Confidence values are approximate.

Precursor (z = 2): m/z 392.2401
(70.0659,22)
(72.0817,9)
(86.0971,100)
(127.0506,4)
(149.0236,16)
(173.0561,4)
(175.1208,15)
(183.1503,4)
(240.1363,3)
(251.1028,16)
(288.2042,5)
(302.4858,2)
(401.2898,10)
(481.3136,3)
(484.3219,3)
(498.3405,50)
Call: GDLPLIR (prob. 0.50); or GDLPLLR (prob. 0.50)
Observed mass: 782.466 Da
Peak annotations for the leading candidate: 70.0659 imm(P); 86.0971 imm(L/I); 173.0561 b(2); 175.1208 y(1); 288.2042 y(2); 401.2898 y(3); 481.3136 y(4)-NH3; 498.3405 y(4)

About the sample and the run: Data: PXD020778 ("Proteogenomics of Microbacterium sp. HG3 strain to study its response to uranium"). Sample from Microbacterium sp. The sample: strain: HG3. The peptides come from proteins digested with trypsin. Spectra were acquired on Q Exactive HF.